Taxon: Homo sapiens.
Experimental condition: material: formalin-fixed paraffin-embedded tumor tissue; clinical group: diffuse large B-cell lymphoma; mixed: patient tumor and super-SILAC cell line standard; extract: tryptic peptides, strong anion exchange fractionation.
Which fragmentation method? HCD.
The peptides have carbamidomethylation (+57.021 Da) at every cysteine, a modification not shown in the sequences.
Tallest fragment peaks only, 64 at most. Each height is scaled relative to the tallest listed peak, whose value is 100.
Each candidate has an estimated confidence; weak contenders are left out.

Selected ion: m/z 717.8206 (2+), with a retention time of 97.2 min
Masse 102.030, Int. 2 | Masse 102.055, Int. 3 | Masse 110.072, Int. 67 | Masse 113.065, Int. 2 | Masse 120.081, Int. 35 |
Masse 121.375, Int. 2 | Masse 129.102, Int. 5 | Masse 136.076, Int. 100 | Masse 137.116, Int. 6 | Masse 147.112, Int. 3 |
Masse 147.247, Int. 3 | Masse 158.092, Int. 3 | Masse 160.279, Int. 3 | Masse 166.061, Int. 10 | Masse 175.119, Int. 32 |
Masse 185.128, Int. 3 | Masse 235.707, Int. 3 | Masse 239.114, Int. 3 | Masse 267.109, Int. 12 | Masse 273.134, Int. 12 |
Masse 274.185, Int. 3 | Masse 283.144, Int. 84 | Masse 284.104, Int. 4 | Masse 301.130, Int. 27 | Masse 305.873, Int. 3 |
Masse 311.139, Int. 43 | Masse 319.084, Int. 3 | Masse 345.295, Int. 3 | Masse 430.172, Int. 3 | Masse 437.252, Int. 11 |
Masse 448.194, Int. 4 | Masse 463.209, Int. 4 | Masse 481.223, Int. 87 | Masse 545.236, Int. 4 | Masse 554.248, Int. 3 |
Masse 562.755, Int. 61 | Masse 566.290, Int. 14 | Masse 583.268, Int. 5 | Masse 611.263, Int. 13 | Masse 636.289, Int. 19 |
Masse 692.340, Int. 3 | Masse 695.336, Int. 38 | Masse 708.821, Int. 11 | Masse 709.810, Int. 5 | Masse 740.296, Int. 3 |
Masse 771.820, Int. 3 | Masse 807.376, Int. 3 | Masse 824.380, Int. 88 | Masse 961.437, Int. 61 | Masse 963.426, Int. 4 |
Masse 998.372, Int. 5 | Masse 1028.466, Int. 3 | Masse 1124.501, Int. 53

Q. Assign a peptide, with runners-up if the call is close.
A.
1) YFYHQ[Deamidated]EEYVR | 99%

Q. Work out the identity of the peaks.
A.
102.055 imm. E
110.072 imm. H
120.081 imm. F
136.076 imm. Y
158.092 y1-17
175.119 y1
239.114 internal-HQ[Deamidated]-28
267.109 internal-HQ[Deamidated]
273.134 internal-YH-28
274.185 y2
283.144 a2
301.130 internal-YH
311.139 b2
430.172 internal-YHQ[Deamidated]
437.252 y3
481.223 y7^2
562.755 y8^2
566.290 y4
583.268 a4
611.263 b4
636.289 y9^2
695.336 y5
708.821 parent-18^2
824.380 y6
961.437 y7
1124.501 y8

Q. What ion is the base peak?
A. The m/z 136.076 peak is imm. Y, meaning the immonium ion of tyrosine.

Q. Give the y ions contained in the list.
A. y1, y2, y3, y4, y5, y6, y7, y8 and y9.